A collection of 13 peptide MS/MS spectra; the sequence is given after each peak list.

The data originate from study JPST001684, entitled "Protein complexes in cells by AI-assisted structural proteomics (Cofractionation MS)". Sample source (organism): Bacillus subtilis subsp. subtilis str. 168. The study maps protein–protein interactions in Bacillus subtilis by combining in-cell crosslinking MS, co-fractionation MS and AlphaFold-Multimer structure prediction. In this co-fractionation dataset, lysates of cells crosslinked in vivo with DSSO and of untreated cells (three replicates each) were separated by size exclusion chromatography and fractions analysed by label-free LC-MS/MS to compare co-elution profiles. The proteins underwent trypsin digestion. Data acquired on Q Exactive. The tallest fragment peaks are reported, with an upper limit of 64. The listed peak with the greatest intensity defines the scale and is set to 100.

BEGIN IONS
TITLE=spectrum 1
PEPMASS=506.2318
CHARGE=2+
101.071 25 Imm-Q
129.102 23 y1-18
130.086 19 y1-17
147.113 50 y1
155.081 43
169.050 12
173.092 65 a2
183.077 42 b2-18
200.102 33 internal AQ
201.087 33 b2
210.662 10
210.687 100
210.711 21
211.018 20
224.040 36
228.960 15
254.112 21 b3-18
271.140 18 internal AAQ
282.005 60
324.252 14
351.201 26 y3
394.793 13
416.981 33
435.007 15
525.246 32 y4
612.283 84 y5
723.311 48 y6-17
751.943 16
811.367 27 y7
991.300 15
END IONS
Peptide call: EAAQSC[+71.0371]GFK 90%

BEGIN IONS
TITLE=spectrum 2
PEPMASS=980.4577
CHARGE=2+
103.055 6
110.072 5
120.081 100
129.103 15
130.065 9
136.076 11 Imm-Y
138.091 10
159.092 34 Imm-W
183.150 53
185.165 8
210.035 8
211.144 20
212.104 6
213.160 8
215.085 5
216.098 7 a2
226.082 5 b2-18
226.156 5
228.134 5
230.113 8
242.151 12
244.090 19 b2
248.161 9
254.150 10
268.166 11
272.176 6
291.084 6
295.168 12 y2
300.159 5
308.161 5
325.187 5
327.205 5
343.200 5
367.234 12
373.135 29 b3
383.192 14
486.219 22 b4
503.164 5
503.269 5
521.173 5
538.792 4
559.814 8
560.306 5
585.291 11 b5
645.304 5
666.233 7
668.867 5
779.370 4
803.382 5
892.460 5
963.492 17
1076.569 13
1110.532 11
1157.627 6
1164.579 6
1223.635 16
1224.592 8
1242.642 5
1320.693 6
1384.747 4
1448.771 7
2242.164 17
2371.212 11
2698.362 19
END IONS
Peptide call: NEELVSYQQLM[Oxidation]AGWIY 90%

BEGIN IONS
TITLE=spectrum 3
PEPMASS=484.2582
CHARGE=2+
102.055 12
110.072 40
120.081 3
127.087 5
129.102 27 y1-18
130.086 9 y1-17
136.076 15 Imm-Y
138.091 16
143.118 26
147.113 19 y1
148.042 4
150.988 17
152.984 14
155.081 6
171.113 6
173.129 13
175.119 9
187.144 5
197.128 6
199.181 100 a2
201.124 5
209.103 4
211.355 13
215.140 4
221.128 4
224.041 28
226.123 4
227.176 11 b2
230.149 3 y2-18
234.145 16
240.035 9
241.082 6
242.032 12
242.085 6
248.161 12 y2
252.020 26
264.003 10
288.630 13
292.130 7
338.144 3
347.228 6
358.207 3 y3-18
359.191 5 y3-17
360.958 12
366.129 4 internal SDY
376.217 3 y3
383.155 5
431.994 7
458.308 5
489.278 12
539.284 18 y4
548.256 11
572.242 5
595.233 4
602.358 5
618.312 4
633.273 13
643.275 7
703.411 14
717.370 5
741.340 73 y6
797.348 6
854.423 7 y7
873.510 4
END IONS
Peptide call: LISDYQTK 99%

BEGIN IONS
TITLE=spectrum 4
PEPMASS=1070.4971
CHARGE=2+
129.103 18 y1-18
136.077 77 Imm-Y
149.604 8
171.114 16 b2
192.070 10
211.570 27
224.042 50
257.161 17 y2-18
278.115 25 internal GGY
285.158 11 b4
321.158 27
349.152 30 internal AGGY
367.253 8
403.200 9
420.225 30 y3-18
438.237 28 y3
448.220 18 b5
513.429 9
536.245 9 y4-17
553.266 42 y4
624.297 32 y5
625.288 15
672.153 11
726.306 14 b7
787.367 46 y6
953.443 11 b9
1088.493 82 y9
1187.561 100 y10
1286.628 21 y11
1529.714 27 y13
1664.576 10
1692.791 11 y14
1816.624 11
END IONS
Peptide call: VAGGYYDQVVSDVYADYQK 99%

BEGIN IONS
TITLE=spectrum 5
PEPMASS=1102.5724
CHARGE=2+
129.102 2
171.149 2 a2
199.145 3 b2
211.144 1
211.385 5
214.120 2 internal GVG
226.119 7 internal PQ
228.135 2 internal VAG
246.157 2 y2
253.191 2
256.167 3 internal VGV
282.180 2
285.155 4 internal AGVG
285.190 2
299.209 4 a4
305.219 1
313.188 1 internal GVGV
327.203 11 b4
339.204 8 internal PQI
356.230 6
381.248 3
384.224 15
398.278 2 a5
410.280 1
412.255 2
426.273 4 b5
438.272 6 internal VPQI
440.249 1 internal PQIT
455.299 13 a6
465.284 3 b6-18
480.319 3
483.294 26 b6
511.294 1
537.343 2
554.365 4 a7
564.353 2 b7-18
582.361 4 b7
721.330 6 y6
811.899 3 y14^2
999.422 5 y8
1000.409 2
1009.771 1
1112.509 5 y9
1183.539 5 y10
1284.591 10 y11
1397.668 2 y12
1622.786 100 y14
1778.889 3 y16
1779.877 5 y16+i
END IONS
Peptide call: VVAGVGVPQITAIYDC[+71.0371]ATEAR 90%

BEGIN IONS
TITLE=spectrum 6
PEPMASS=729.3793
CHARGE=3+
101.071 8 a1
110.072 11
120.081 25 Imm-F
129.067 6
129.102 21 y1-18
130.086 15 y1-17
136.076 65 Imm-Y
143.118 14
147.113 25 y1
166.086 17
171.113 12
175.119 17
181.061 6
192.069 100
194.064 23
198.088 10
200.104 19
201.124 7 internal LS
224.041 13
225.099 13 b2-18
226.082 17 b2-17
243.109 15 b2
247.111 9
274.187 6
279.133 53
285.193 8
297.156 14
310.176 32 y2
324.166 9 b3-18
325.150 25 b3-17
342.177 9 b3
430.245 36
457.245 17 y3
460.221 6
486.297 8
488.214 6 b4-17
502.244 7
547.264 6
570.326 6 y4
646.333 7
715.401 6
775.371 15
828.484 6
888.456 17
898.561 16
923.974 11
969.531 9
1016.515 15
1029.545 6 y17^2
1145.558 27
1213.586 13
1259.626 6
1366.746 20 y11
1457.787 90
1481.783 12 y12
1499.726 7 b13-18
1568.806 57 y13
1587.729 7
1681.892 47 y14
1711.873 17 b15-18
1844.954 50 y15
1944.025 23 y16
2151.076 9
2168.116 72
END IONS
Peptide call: QNVYLSDLANRNEVLFYK 99%

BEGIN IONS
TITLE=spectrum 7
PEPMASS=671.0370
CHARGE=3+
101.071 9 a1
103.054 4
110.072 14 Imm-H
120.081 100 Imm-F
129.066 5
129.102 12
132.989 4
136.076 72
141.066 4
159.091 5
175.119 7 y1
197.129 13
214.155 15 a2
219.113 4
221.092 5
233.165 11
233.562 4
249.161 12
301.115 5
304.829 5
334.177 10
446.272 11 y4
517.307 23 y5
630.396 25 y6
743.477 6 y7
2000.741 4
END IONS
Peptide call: QIFDIHGLDTQIIAASIR 90%

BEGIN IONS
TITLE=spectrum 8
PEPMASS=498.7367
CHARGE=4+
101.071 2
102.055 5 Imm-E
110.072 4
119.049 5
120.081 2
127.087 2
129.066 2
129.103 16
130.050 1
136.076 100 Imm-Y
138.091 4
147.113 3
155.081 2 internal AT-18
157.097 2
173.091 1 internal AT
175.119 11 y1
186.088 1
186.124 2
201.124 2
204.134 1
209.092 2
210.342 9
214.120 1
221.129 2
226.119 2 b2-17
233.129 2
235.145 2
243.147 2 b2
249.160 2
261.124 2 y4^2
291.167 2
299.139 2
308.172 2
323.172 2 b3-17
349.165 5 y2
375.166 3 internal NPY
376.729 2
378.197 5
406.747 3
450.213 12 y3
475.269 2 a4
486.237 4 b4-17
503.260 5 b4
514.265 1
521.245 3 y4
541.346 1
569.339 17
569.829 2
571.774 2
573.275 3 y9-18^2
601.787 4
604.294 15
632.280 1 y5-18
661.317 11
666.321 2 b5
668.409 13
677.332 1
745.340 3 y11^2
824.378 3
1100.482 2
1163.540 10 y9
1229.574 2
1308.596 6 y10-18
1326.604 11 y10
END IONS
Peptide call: KNPYYYLREDEATC[+71.0371]R 90%

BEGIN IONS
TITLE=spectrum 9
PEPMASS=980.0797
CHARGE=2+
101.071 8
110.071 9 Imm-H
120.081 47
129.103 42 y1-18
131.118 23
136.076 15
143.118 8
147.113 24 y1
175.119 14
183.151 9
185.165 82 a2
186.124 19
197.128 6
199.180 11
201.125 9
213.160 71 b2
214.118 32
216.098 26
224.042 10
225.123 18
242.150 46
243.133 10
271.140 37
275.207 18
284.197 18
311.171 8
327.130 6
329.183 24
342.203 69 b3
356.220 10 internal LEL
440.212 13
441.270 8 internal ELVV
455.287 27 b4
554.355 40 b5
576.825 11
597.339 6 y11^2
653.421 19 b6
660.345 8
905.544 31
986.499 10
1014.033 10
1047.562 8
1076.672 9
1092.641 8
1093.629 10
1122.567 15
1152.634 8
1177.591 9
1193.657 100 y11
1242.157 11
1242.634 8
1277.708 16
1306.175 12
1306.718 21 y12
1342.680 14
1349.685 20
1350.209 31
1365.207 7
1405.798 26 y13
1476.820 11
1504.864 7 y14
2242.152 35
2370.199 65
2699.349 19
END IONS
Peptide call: VLELVVIPADHSIAELLK 90%

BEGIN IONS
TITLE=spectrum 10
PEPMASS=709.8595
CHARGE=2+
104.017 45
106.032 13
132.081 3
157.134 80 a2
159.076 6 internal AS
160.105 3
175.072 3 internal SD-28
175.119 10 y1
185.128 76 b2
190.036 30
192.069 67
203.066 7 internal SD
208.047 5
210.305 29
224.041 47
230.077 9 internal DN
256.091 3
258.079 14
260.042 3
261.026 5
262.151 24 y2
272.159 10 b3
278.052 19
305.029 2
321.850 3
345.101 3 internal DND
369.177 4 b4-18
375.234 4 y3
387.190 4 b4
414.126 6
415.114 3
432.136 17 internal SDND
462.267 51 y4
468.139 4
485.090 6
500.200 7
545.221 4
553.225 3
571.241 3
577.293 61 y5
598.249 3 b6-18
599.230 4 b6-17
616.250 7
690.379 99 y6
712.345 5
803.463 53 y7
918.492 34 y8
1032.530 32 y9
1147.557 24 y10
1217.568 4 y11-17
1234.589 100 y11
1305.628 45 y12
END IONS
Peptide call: IASDNDILDSISR 99%

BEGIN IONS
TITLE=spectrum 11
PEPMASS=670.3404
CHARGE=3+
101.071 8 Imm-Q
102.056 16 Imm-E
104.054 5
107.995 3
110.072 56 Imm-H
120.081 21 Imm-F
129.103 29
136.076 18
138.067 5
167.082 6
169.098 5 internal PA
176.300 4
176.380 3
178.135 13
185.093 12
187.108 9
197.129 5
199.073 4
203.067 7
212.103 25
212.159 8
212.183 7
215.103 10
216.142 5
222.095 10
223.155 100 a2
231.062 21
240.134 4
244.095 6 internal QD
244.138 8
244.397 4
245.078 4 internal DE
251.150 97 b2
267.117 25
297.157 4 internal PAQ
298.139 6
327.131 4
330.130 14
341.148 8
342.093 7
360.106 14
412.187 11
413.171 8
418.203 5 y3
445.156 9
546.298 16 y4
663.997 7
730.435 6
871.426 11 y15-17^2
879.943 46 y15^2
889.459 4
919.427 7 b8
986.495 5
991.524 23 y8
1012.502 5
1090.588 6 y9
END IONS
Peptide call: HLPAQDEQVFNAIKNER 90%

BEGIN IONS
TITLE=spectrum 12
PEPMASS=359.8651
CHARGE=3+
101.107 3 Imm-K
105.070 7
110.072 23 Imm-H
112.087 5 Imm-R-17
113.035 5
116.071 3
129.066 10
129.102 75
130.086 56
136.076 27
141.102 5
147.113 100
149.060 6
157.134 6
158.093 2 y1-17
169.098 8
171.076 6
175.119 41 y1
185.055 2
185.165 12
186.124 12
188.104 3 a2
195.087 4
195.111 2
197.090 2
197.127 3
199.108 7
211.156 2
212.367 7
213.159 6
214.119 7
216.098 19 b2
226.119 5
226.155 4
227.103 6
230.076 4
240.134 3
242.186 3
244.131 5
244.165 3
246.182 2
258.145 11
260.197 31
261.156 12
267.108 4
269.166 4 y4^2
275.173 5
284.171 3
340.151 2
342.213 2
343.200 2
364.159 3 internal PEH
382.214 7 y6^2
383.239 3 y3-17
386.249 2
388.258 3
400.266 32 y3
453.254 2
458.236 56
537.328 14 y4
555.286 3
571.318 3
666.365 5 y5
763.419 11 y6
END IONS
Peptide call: TNVPEHPKR 99%

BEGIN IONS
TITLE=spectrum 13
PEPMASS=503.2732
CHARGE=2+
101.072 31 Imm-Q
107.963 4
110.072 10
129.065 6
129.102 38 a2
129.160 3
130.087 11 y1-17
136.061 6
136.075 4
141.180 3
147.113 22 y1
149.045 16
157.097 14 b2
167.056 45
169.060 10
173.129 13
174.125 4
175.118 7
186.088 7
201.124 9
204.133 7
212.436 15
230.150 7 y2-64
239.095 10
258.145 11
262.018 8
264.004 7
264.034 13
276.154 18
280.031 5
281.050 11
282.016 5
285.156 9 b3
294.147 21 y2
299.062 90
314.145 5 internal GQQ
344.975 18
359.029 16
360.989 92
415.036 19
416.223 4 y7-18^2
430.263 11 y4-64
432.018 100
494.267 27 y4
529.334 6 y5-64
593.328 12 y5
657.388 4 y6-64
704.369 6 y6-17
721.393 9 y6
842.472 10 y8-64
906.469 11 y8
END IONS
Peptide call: VGQQVSLM[Oxidation]K 99%